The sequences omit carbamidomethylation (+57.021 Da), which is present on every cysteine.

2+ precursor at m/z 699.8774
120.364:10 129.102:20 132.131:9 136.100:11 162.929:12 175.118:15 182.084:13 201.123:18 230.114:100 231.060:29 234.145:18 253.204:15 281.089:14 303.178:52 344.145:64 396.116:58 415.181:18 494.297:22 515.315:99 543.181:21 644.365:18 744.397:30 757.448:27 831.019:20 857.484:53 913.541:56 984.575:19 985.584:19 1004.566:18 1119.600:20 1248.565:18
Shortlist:
1. DN[Deamidated]LAAGVLEPAISK (confidence 98%)
Modifications: deamidation on N2
Chemical formula: C61H103N15O22
Mass error: +0.0 ppm
Assigned peaks: 129.102: y1-H2O+, 231.060: b2+, 234.145: y2+, 344.145: b3+, 415.181: b4+, 515.315: y5+, 644.365: y6+, 757.448: y7+, 913.541: y9+, 984.575: y10+, 985.584: y10+ M+1

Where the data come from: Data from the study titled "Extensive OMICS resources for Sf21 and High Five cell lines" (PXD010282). The study covers Spodoptera frugiperda and Trichoplusia ni. Proteogenomic resource study building genome assemblies and gene predictions for the insect cell lines Sf21 (Spodoptera frugiperda) and High Five (Trichoplusia ni). Deep proteomes of each cell line were acquired to validate predicted genes; there is no experimental treatment. Experimental condition: strain: High Five; material: cells; extract: tryptic peptides, high pH reversed-phase prefractionated; method: MaxQuant Andromeda peak list, HCD FTMS. Digestion was done with trypsin. The peak lists were processed by MaxQuant, which moves fragments of known charge to their 1+ m/z.